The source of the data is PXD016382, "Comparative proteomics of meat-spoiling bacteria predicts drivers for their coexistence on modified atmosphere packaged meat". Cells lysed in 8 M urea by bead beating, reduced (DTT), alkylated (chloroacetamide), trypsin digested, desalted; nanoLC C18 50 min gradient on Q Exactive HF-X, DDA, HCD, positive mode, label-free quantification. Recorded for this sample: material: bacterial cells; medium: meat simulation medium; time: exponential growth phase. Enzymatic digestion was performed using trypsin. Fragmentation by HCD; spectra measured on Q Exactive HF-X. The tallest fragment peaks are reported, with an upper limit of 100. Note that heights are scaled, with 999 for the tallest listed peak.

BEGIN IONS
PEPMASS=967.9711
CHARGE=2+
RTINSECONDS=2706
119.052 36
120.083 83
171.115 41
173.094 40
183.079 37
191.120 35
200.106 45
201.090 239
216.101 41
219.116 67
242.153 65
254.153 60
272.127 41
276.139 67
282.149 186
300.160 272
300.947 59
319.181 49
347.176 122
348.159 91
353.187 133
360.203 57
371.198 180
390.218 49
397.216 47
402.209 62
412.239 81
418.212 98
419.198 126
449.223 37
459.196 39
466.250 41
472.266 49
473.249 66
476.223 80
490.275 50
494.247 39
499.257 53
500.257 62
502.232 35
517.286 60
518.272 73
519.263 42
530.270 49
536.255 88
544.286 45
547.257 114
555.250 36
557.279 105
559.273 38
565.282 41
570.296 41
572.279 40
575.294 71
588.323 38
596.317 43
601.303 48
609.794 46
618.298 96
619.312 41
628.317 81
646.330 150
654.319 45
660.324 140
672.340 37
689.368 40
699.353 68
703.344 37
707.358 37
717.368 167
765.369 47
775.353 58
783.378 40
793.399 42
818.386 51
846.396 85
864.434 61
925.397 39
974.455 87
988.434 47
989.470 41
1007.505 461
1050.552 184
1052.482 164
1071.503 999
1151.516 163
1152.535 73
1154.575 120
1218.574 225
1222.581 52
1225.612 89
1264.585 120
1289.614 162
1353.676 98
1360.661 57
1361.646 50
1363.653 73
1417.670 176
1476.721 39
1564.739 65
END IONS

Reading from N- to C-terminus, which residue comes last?
Residue: lysine (K).

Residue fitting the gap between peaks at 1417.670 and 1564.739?
Spacing 147.069 -> phenylalanine (F), residue mass 147.068.

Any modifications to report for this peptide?
Yes. Modification(s): oxidation on M16.

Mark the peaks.
412.24 y3, 559.27 y4, 660.32 y5, 775.35 y6, 846.40 y7, 974.46 y9, 1071.50 y10, 536.26 y10++, 1218.57 y11, 609.79 y11++, 1289.61 y12, 1360.66 y13, 1417.67 y14, 1564.74 y15, 818.39 y16++, 201.09 b2, 300.16 b3, 371.20 b4, 518.27 b5, 575.29 b6, 646.33 b7, 717.37 b8, 864.43 b9, 1007.51 y10-CH4SO, 1154.58 y11-CH4SO, 1225.61 y12-CH4SO, 1353.68 y14-CH4SO, 183.08 b2-H2O, 282.15 b3-H2O, 353.19 b4-H2O, 500.26 b5-H2O, 557.28 b6-H2O, 628.32 b7-H2O, 699.35 b8-H2O, 173.09 a2, 490.28 a5, 689.37 a8, 171.12 AV internal, 191.12 AF-CO internal, 200.11 GAA internal, 219.12 AF internal, 242.15 AVA internal, 276.14 AFG internal, 347.18 AFGA internal, 120.08 immonium F

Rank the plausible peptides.
EAVAFGAAFPGAADTM(+15.99)HQK (prob. 99%)

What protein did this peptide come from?
Putative promiscuous peptidase/deacylase (BTBSAS_100030, A0A2X0S351, Brochothrix thermosphacta), residues 425 to 443; it is shared, with other genes numbering 1.